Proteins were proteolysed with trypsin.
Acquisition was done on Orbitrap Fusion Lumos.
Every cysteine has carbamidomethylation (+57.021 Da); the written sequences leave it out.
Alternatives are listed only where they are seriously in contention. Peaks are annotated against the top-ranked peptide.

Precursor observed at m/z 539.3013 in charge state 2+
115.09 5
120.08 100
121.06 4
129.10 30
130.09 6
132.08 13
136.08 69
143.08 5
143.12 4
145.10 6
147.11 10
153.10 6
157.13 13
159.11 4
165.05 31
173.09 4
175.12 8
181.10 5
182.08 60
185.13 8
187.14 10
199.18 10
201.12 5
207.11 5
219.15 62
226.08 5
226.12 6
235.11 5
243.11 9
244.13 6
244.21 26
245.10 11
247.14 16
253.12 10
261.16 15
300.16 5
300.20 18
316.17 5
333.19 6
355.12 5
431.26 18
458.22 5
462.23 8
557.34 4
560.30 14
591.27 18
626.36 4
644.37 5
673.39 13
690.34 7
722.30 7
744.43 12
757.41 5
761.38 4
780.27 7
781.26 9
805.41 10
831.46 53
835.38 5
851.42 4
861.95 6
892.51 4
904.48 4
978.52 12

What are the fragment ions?
  147.11 y1
  261.16 y2
  431.26 y4
  560.30 y5
  673.39 y6
  744.43 y7
  831.46 y8
  978.52 y9
  247.14 b2
  129.10 y1-H2O
  130.09 y1-NH3
  244.13 y2-NH3
  316.17 b3-H2O
  219.15 a2
  300.16 int LEG
  120.08 F immonium

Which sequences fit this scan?
#1 VFSALEGLNK: 99%

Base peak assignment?
The identity of the m/z 120.08 peak is F immonium: the immonium ion of phenylalanine.

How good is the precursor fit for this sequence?
Since the calculated m/z is 539.3006, the error works out to +1.3 ppm.